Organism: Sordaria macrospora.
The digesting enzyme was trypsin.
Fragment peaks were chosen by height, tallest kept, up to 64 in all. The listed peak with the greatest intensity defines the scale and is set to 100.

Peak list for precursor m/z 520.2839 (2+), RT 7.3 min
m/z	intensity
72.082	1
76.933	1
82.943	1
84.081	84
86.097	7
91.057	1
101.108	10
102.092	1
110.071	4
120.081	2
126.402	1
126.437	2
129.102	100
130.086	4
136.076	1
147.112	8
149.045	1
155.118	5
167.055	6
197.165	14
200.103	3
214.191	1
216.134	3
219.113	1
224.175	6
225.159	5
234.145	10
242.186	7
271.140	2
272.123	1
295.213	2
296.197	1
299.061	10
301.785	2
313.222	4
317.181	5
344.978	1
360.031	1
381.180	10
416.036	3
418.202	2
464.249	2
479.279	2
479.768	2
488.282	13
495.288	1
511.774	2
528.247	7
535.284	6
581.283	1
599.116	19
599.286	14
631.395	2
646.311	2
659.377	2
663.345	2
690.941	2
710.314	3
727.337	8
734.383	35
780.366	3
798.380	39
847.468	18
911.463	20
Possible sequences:
#1 KLAQAFM[Oxidation]SK, near certain, 99%
PTMs: oxidation on M7
Chemical formula: C46H78N12O13S
Theoretical neutral mass: 1038.5532 Da
Error: +0.0 ppm
Matched intensity: 82%
Bonds covered: 8 of 8
Protein match: Cell division control protein 73 C-terminal domain-containing protein (SMACR_00900, A0A8S8ZNL9)
Residues: 203-211
Taxon: Sordaria macrospora
Measured neutral mass: 1038.553 Da
Matched peaks:
147.112	y1 +K
234.145	y2 +S
381.180	y3 +M[Oxidation]
528.247	y4 +F
599.286	y5 +A
727.337	y6 +Q
798.380	y7 +A
911.463	y8 +L
242.186	b2 +KL
313.222	b3 +A
129.102	y1-H2O
130.086	y1-NH3
216.134	y2-H2O
317.181	y3-CH4SO
464.249	y4-CH4SO
535.284	y5-CH4SO
663.345	y6-CH4SO
710.314	y6-NH3
734.383	y7-CH4SO
780.366	y7-H2O
847.468	y8-CH4SO
224.175	b2-H2O
225.159	b2-NH3
295.213	b3-H2O
296.197	b3-NH3
495.288	b5-NH3
101.108	a1
214.191	a2
488.282	precursor-CH4SO++
511.774	precursor-NH3++
271.140	internal AQA
84.081	imm K-NH3
86.097	imm L/I
120.081	imm F